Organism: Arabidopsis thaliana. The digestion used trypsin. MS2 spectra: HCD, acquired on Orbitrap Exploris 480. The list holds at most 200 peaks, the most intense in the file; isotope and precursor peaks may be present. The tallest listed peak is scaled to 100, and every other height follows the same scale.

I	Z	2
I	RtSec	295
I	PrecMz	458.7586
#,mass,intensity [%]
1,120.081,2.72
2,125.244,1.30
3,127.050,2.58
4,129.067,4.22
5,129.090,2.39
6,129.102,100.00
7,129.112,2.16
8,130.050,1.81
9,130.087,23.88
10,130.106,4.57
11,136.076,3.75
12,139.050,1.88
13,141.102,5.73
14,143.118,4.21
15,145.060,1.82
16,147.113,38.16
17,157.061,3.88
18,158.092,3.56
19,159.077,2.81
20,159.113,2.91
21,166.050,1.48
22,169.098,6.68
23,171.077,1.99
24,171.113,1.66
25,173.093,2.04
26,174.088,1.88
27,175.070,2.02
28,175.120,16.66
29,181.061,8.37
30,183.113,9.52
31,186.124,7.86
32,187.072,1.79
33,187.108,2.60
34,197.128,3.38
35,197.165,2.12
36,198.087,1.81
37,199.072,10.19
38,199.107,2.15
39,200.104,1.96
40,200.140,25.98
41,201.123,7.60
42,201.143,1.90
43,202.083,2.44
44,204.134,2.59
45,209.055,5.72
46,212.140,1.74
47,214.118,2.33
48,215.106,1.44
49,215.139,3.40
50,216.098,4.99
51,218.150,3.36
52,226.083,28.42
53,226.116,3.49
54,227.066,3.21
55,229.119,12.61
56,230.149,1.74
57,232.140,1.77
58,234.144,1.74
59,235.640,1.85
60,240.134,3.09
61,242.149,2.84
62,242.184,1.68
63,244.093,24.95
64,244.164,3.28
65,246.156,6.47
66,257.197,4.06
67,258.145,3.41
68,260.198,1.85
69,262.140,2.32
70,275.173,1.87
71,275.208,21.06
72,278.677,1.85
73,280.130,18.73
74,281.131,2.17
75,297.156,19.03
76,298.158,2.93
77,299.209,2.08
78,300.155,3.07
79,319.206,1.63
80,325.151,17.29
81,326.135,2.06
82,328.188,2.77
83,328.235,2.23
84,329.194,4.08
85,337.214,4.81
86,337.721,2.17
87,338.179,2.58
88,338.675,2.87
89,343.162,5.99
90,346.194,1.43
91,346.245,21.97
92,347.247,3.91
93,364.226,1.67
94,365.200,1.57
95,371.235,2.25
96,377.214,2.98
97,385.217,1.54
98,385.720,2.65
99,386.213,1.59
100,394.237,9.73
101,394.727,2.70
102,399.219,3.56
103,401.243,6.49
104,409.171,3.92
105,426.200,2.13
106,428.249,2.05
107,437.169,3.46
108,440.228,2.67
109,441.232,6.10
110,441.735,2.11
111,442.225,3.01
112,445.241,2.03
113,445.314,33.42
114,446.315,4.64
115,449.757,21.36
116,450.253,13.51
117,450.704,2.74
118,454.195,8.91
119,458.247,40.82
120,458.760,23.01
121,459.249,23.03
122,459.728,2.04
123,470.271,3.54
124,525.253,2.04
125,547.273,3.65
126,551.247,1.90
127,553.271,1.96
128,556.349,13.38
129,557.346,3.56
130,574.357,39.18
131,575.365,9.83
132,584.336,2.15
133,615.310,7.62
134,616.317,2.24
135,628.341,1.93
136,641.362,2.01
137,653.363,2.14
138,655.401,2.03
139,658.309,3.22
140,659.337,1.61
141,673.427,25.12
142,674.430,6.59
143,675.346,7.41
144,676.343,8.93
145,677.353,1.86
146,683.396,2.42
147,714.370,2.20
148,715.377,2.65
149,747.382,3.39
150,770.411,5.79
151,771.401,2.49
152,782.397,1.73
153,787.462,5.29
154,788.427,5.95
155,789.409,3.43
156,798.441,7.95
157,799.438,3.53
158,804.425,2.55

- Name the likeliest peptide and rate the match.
  ENVEVAKK
Match probability: 0.99
Not ruled out: none close

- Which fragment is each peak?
  147.113 = y1, 275.208 = y2, 346.245 = y3, 445.314 = y4, 574.357 = y5, 673.427 = y6, 337.214 = y6(2+), 787.462 = y7, 394.237 = y7(2+), 244.093 = b2, 343.162 = b3, 770.411 = b7, 129.102 = y1-H2O, 130.087 = y1-NH3, 257.197 = y2-H2O, 328.235 = y3-H2O, 556.349 = y5-H2O, 278.677 = y5-H2O(2+), 385.720 = y7-NH3(2+), 226.083 = b2-H2O, 227.066 = b2-NH3, 325.151 = b3-H2O, 326.135 = b3-NH3, 454.195 = b4-H2O, 216.098 = a2, 449.757 = precursor-H2O(2+), 458.760 = precursor(2+), 143.118 = int. VA-CO, 171.113 = int. VA, 186.124 = int. NV-CO, 200.140 = int. AK, 201.123 = int. VE-CO, 214.118 = int. NV, 229.119 = int. VE, 299.209 = int. VAK, 300.155 = int. EVA, 328.188 = int. VEV, 428.249 = int. EVAK, 201.143 = int. AK M+1, 347.247 = y3 M+1, 446.315 = y4 M+1, 575.365 = y5 M+1, 674.430 = y6 M+1

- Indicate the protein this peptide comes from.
  Pectinesterase/pectinesterase inhibitor 3 (PME3, O49006), residues 321 to 328; number of other genes with the same peptide: 4.